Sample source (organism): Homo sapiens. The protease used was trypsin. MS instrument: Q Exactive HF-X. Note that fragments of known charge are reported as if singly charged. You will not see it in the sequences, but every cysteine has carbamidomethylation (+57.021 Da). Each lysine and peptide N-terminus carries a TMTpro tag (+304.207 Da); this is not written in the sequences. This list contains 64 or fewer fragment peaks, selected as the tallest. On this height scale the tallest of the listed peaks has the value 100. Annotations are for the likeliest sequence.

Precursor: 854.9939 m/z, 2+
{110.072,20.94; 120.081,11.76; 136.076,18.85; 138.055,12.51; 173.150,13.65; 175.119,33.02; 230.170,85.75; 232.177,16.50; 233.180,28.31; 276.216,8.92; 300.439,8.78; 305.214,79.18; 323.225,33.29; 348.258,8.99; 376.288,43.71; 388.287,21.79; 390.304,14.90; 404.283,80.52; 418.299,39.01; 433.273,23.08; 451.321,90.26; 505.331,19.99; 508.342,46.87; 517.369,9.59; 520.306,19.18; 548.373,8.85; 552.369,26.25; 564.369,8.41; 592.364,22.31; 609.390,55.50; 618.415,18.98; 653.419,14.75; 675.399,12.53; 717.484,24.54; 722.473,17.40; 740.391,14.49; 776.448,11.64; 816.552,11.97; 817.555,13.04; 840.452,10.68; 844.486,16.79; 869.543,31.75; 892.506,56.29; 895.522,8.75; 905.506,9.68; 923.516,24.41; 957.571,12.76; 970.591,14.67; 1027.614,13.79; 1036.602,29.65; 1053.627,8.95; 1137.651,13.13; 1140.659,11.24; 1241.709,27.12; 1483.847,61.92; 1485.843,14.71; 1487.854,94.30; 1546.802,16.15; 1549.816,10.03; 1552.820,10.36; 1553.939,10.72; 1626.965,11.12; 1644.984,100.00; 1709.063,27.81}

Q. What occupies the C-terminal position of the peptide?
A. Residue: lysine (K).

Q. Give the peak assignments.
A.
  451.321 y1
  508.342 y2
  609.390 y3
  722.473 y4
  869.543 y5
  970.591 y6
  404.283 b1
  505.331 b2
  592.364 b3
  840.452 b5
  1053.627 y7-CH4SO
  1140.659 y8-CH4SO
  1241.709 y9-CH4SO
  675.399 b4-CH4SO
  776.448 b5-CH4SO
  923.516 b6-CH4SO
  1036.602 b7-CH4SO
  1137.651 b8-CH4SO
  376.288 a1
  564.369 a3
  120.081 immonium F
  305.214 cleaved tag

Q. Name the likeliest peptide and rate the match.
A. VTSM(+15.99)TFLTGK (99%)

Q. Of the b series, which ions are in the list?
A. b1, b2, b3 and b5.